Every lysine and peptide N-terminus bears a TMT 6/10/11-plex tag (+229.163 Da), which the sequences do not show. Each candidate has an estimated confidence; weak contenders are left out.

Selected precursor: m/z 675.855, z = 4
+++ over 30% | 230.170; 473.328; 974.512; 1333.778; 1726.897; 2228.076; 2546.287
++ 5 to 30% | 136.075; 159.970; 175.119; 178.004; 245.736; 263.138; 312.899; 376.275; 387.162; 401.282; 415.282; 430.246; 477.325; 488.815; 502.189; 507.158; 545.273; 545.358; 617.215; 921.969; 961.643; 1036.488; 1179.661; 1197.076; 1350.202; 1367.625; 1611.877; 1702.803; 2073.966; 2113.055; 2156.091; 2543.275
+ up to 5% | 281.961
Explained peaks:
376.275,y1
473.328,y2
430.246,y5(2+)
974.512,y6
545.273,y7(2+)
1367.625,y9
415.282,b3(2+)
488.815,b4(2+)
545.358,b5(2+)
1333.778,b7
1611.877,b9
1726.897,b10
2113.055,b13
2228.076,b14
387.162,internal-DDR
502.189,internal-DDDR
136.075,Imm-Y
230.170,whole tag
Candidate: LKEFLEDYDDDRDDPK
Reliability: 99%
Modified residues: only the fixed ones
Formula: C111[13C]12H189N24[15N]3O40
Theoretical neutral mass: 2699.3899 Da
Intensity explained: 70%
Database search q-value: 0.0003
Protein match: RNA-binding protein 25 (RBM25, A0A8C0P827)
Precursor neutral mass: 2699.391 Da
Order taken from the database: L1-E3, E6-D7, Y8-D9, R12-D13

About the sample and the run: The specimen is from Canis lupus familiaris. Conditions of this sample: strain: MDCK-II. The protein sample was treated with trypsin for digestion. Source instrument: Orbitrap Fusion Lumos.